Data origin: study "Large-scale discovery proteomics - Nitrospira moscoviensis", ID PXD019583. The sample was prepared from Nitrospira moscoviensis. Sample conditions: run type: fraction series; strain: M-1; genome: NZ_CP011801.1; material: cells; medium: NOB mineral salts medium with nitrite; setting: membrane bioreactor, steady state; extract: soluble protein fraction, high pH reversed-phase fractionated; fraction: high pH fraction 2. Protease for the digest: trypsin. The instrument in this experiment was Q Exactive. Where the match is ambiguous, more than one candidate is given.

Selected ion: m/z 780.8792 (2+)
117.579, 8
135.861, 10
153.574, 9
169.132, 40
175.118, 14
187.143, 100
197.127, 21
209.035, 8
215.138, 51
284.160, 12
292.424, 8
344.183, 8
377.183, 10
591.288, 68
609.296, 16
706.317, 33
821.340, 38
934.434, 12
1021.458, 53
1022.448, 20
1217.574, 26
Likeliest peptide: TIEPVSIDN[Deamidated]GVMER, probability 99%
Elemental formula: C65H109N17O25S
Precursor error: -4.0 ppm
Bond coverage: 8 of 13
Source protein: mannose-1-phosphate guanylyltransferase (cpsB, A0A0K2GG84)
Residues: 296-309
Protein's organism: Nitrospira moscoviensis
Measured neutral mass: 1559.744 Da
Order taken from the database: T1-I2, P4-V5, G10-E13
Assigned peaks: {"175.118": "y1", "187.143": "a2", "197.127": "b2-H2O", "215.138": "b2", "284.160": "internal PVS", "344.183": "b3", "591.288": "y5", "609.296": "y11++", "706.317": "y6", "821.340": "y7", "934.434": "y8", "1021.458": "y9", "1217.574": "y11"}